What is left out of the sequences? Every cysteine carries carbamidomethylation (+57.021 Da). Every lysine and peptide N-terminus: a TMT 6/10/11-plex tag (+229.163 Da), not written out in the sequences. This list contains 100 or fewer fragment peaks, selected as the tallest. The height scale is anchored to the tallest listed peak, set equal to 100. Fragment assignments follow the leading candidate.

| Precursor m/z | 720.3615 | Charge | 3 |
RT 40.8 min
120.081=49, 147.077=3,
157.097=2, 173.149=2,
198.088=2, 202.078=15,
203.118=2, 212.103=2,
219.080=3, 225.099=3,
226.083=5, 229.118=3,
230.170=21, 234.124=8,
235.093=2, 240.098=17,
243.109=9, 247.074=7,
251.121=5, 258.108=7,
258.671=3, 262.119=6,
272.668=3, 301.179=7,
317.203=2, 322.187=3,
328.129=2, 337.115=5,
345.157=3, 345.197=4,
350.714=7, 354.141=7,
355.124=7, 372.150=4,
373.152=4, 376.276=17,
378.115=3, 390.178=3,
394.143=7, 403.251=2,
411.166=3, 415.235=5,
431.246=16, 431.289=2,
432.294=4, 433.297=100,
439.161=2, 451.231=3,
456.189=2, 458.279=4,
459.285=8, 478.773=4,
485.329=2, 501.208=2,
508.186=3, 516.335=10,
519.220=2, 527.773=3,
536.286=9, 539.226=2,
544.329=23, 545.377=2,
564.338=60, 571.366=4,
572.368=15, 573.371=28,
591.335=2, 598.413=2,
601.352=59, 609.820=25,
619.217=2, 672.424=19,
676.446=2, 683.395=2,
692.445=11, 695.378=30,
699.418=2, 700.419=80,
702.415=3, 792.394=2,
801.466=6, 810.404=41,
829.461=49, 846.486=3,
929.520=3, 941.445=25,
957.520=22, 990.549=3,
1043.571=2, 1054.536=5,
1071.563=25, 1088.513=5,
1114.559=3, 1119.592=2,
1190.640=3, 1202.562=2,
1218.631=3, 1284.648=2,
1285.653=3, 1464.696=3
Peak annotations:
ion	m/z
y1 +K	376.276
y2 +G	433.297
y3 +M	564.338
y4 +M	695.378
y5 +D	810.404
y6 +M	941.445
y7 +F	1088.513
y8 +N	1202.562
b1 +S	317.203
b2 +N	431.246
b3 +I	544.329
b4 +G	601.352
b5 +V	700.419
b6 +E	829.461
b7 +Q	957.520
b8 +N	1071.563
b9 +F	1218.631
b11 +MD	1464.696
y5-H2O	792.394
b5-NH3	683.395
b8-NH3	1054.536
a2	403.251
a3	516.335
a5	672.424
a6	801.466
a7	929.520
a8	1043.571
a9	1190.640
int GV	157.097
int MD-CO	219.080
int VE	229.118
int NF-CO	234.124
int EQ-H2O	240.098
int QN	243.109
int MD	247.074
int EQ	258.108
int NF	262.119
int EQN-H2O	354.141
int EQN	372.150
int MDM	378.115
int QNF	390.178
int FMD	394.143
int NFMD	508.186
int EQNF	519.220
imm(F)	120.081
cleaved tag	230.170
Peptide: SNIGVEQNFMDMMGK
ID confidence: almost certain, 99%
Competing matches: none
Modified residues: only the fixed ones
Monoisotopic mass: 2158.0627 Da
Error: +0.0 ppm
Backbone bonds with an ion: 14 of 14
Cleavage: one end was not made by the enzyme
Residues whose order the peaks leave open: none

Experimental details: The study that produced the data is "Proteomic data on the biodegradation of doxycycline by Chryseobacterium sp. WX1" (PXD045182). Sample origin: Chryseobacterium sp. P567. Conditions of this sample: strain: WX1; material: cells; time: 24 h; medium: doxycycline degradation medium. Digestion enzyme: trypsin. Recorded with HCD fragmentation (instrument: Orbitrap Exploris 480).